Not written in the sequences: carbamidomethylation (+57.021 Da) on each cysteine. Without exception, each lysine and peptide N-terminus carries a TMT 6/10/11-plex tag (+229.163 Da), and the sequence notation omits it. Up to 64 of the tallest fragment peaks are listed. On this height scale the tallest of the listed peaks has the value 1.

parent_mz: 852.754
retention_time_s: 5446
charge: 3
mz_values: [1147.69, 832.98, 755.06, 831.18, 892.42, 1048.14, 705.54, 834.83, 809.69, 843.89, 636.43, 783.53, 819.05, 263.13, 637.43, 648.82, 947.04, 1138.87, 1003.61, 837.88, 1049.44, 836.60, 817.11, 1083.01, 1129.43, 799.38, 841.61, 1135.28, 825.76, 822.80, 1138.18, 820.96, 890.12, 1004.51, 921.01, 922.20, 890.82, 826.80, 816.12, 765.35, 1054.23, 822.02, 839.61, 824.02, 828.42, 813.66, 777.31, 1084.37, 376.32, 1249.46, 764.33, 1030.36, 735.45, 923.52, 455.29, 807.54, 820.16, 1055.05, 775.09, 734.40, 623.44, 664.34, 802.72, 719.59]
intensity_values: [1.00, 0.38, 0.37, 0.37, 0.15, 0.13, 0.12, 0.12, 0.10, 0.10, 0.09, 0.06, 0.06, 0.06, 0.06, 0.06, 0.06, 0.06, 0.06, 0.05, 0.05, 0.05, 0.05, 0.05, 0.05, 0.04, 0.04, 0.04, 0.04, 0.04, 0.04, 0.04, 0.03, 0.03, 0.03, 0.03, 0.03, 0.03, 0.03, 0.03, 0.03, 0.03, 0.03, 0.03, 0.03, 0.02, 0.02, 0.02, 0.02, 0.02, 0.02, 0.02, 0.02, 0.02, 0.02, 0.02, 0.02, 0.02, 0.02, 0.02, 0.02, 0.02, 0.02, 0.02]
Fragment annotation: {"y2": 263.13, "y6": 664.34, "y7": 777.31, "y8": 892.42, "b11++": 705.54, "b12++": 755.06, "b13++": 783.53, "b14++": 832.98, "b16++": 947.04, "b20++ or y11": 1147.69}
Shortlist:
* IQAEHSESGQLVGVDLNTGEPM[Oxidation]: 0.75
* IQAEHSESGQLVGVDLNTGEP[Oxidation]M: 0.25
Localization is not certain.
Protein's organism: Homo sapiens

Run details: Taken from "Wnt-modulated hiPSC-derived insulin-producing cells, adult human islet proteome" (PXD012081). The biological source of the sample is Homo sapiens. Recorded for this sample: run type: fraction series; material: hiPSC-derived pancreatic endocrine cells and adult pancreatic islets (mixed in TMT pool); extract: basic pH reversed-phase peptide fraction. Digestion: trypsin. Instrument and fragmentation method: Orbitrap Fusion, CID. The fragment scans are low resolution (about ±0.5 m/z).